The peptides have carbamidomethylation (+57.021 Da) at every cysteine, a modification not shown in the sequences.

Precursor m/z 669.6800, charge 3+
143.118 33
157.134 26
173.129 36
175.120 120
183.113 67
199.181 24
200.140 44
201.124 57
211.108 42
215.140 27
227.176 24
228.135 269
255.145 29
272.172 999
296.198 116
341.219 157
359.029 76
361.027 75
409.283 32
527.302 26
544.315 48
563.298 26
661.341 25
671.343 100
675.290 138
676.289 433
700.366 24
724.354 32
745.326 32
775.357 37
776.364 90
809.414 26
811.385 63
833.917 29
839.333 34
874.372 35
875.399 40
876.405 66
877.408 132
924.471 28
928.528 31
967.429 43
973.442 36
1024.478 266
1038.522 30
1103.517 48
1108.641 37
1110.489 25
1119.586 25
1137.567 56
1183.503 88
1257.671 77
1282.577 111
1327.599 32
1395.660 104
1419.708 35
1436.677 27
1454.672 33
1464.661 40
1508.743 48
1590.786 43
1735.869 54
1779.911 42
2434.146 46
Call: LNLLVTDKHVEGWDDPR - firm
PTMs: none
Precursor mass error: -2.0 ppm
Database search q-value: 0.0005
Stretches of unproven order: L1-N2, L4-V5, T6-H9, G12-D15
Assigned peaks: 175.120 is y1; 272.172 is y2; 745.326 is y6; 874.372 is y7; 973.442 is y8; 1454.672 is y12; 833.917 is y14++; 1779.911 is y15; 228.135 is b2; 341.219 is b3; 1735.869 is b15; 255.145 is y2-NH3; 211.108 is b2-NH3; 200.140 is a2

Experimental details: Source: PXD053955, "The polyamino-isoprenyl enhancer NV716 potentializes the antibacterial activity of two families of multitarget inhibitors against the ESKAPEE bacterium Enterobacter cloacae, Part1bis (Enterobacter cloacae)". Derived from Enterobacter cloacae. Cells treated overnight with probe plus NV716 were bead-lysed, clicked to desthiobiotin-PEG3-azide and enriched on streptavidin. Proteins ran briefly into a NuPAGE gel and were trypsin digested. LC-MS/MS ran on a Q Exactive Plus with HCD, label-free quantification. Proteins were subjected to digestion with trypsin. The instrument was Q Exactive Plus. Processing: isotope clusters collapsed and converted to charge 1; other peaks left as measured.